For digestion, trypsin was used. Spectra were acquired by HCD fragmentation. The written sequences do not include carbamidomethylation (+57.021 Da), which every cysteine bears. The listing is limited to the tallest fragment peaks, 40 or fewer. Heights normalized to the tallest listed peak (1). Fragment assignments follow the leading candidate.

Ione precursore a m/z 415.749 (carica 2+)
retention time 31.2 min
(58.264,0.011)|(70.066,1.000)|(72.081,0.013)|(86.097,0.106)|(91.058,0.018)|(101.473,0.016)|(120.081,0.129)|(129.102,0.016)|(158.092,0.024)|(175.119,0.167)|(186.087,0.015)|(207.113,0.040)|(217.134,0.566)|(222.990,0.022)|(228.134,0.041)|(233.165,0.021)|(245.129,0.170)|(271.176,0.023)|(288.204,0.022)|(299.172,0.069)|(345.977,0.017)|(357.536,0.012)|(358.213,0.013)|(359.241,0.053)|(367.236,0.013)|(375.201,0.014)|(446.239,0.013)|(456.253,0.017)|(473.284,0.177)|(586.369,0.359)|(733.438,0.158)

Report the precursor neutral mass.
The calculation (m/z − 1.00728) × 2 returns 829.483 Da.

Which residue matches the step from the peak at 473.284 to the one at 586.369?
The gap comes to 113.085. The residue that fits is leucine or isoleucine (L/I), residue mass 113.084.

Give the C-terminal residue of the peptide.
Arginine, R.

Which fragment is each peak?
- Imm-P, 70.066
- a2+, 217.134
- y5+, 586.369
- y4+, 473.284
- b2+, 245.129
- y1+, 175.119
- y6+, 733.438
- Imm-F, 120.081
- Imm-L/I, 86.097
- int. LNA, 299.172
- y3+, 359.241
- int. LN, 228.134
- y1-NH3+, 158.092
- y2-NH3+, 271.176
- y2+, 288.204
- y4-NH3+, 456.253
- int. NA, 186.087
- int. FLN, 375.201
- int. FLNA, 446.239
- b3+, 358.213

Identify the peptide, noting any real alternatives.
PFLNALR
Estimated confidence: near certain, 99%

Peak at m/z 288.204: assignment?
You are looking at y2+ at m/z 288.204, which corresponds to the last 2 residues (LR), charge 1+.